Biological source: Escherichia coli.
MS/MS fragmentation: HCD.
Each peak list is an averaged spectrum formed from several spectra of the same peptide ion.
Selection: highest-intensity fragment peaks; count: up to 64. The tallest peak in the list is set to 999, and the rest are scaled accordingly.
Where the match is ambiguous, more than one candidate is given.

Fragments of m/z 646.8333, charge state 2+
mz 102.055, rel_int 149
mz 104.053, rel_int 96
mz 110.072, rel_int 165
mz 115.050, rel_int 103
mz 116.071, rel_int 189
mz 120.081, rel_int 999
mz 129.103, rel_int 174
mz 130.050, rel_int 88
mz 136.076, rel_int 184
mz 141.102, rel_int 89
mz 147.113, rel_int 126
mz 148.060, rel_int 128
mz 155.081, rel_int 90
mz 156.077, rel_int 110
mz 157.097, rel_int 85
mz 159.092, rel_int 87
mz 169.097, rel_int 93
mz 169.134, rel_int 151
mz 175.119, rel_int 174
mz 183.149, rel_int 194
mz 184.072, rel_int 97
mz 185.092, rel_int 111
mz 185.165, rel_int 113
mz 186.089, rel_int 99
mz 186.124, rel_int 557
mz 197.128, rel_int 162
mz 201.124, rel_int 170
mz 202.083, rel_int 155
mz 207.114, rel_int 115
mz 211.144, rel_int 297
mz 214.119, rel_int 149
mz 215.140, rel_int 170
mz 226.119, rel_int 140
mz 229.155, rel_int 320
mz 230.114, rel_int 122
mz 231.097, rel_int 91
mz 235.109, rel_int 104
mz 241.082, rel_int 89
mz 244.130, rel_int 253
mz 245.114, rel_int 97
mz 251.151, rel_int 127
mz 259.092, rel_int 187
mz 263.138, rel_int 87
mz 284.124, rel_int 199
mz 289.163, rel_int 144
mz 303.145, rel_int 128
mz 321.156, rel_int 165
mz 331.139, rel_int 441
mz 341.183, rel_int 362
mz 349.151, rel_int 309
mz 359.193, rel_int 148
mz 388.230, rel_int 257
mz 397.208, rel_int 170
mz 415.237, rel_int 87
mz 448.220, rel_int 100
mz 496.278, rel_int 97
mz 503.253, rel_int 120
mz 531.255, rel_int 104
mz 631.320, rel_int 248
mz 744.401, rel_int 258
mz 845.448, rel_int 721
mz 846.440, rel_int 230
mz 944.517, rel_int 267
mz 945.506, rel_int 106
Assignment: AS[+43.0058]FVTLQDVGGR
Conf.: secure
PTMs: carbamylation on S2; Chemical formula: C55H89N17O19; Share of listed intensity explained: 42%; Bond coverage: 9 of 11; Residues whose order the peaks leave open: A1-S2
Identified fragments: 175.119 (y(1) +R) | 289.163 (y(3) +GG) | 388.230 (y(4) +V) | 503.253 (y(5) +D) | 631.320 (y(6) +Q) | 744.401 (y(7) +L) | 845.448 (y(8) +T) | 944.517 (y(9) +V) | 202.083 (b(2) +AS[+43.0058]) | 349.151 (b(3) +F) | 448.220 (b(4) +V) | 184.072 (b(2)-H2O) | 331.139 (b(3)-H2O) | 531.255 (b(5)-H2O) | 321.156 (a(3)) | 214.119 (int(VGG)) | 120.081 (imm(F)) | 846.440 (y(8) M+1) | 945.506 (y(9) M+1)